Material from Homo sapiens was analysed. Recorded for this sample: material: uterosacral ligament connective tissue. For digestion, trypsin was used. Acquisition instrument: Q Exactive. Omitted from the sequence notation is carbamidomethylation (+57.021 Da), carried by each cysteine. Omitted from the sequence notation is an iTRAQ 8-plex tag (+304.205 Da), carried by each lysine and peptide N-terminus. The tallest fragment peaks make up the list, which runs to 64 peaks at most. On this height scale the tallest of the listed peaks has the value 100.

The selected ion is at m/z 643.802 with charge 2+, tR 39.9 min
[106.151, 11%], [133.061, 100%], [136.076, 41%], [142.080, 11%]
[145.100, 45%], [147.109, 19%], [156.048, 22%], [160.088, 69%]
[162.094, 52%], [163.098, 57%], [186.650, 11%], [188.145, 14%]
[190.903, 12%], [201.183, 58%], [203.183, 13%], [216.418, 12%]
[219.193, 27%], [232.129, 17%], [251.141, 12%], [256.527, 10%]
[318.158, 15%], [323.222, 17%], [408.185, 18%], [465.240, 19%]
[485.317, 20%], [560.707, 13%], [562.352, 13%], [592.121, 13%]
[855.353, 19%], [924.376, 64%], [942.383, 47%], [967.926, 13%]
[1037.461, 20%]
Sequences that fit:
1. CCTESLVN, probability 99%
Modifications: only the fixed ones | Explained intensity: 32% | Bond coverage: 5 of 7 | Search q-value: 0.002 | Precursor neutral mass: 1285.589 Da | Specificity: one end was not made by the enzyme | Residues whose order the peaks leave open: C2-E4
Interpreted peaks: 133.061: y1+, 232.129: y2+, 465.240: b1+, 855.353: b4+, 924.376: b5-H2O+, 942.383: b5+, 1037.461: b6-H2O+